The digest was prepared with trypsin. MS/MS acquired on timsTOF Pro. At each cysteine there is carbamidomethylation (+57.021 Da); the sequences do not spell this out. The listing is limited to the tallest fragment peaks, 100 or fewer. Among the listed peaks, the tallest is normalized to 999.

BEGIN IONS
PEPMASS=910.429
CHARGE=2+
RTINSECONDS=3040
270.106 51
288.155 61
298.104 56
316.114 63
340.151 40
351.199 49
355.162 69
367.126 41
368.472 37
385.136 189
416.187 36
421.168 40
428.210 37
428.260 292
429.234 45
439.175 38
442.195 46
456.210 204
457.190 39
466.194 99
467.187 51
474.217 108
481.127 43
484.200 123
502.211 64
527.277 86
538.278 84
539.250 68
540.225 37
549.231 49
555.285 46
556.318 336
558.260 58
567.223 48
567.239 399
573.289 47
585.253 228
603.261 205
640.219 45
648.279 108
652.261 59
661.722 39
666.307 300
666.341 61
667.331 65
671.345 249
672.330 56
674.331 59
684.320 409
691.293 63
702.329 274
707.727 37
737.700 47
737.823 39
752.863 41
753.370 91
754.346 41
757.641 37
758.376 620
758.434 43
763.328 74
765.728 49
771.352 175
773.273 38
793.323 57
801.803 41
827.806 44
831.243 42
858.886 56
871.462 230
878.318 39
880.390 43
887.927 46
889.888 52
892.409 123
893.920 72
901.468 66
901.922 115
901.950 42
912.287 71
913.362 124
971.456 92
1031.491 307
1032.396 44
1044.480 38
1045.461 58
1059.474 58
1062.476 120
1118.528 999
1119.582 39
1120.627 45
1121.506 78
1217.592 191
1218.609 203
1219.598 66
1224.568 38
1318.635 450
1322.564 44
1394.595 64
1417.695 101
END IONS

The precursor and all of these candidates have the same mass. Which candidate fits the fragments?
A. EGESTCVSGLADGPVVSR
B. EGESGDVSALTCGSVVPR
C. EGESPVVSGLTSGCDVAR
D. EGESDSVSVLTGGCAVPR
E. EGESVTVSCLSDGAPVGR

Option E: EGESVTVSCLSDGAPVGR. b and y ions that find a matching peak: 3 for A, 3 for B, 3 for C, 3 for D and 15 for E.

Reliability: very strong, 99%
Fragment ions: {"428.26": "y4", "556.32": "y6", "671.35": "y7", "758.38": "y8", "871.46": "y9", "1031.49": "y10", "1118.53": "y11", "1217.59": "y12", "1318.64": "y13", "1417.70": "y14", "316.11": "b3", "502.21": "b5", "603.26": "b6", "702.33": "b7", "1062.48": "b10", "298.10": "b3-H2O", "385.14": "b4-H2O", "484.20": "b5-H2O", "585.25": "b6-H2O", "684.32": "b7-H2O", "771.35": "b8-H2O", "474.22": "a5", "674.33": "a7", "901.92": "prec-NH3(2+)", "288.16": "int SVT"}